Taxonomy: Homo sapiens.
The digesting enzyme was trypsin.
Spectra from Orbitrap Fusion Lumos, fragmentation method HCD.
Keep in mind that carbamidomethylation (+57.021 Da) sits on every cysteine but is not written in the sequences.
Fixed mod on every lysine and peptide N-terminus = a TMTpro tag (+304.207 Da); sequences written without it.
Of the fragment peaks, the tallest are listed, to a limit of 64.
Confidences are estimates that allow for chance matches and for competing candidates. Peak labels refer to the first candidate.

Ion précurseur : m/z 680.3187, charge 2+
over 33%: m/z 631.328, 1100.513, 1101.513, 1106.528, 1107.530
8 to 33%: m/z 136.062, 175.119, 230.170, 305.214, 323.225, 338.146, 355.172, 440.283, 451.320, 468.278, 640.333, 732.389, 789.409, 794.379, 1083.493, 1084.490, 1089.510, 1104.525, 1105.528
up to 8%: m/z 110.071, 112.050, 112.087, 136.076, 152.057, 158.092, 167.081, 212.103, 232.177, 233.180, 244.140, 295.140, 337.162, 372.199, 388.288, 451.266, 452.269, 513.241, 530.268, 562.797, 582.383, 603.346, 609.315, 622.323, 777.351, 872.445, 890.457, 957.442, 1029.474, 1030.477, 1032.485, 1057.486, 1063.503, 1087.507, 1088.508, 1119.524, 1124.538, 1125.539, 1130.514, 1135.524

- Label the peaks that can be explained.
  [(175.119, "y1"), (468.278, "b1"), (732.389, "b3"), (789.409, "b4"), (890.457, "b5"), (158.092, "y1-NH3"), (244.140, "y2-H3PO4"), (372.199, "y3-H3PO4"), (530.268, "y5-H3PO4"), (794.379, "y7-H3PO4"), (872.445, "b5-H2O"), (440.283, "a1"), (603.346, "a2"), (631.328, "precursor-H3PO4²⁺"), (112.087, "immonium R-NH3"), (136.076, "immonium Y"), (305.214, "intact tag")]

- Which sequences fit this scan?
  YYTGTQS[Phospho]R
Probability correct: 99%